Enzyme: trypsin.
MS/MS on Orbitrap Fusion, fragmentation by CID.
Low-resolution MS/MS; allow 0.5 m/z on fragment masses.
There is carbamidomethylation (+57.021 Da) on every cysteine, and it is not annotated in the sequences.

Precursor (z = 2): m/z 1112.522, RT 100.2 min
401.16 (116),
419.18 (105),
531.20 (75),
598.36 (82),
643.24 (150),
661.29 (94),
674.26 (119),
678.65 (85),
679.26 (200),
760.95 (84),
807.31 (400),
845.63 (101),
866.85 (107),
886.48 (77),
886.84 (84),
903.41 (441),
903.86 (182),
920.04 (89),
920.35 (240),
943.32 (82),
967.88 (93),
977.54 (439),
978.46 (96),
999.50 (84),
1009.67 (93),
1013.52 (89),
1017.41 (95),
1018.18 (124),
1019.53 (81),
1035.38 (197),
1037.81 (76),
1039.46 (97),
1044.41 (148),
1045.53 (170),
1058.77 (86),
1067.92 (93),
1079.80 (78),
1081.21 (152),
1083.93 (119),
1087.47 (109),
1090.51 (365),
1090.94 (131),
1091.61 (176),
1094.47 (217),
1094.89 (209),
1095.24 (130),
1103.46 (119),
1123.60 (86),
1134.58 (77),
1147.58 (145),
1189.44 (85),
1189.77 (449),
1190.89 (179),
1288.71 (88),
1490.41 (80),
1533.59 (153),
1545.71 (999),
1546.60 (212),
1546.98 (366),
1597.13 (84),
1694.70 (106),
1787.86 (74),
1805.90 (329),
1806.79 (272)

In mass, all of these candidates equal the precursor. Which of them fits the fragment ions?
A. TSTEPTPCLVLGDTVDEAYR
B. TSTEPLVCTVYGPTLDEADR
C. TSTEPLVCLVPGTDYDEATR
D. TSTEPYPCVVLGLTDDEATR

Answer D: TSTEPYPCVVLGLTDDEATR. For the b and y ions, the match counts are 5 for A, 5 for B, 5 for C and 15 for D.

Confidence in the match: 0.99
Annotation: y14 1545.71; y11 1189.77; y16++ or y8-NH3 903.41; y9 977.54; y7 807.31; y10 1090.51; y16 1805.90; y16 iso1 1806.79; y8 920.35; y14 iso1 1546.60; b6 679.26; b9 1035.38; y11 iso1 1190.89; prec-H2O++ 1103.46; b4-H2O 401.16; b4 419.18; y9 iso1 978.46; b9-H2O 1017.41; b6-H2O 661.29; y17++ 967.88; y12 1288.71; b10 1134.58; y16-H2O 1787.86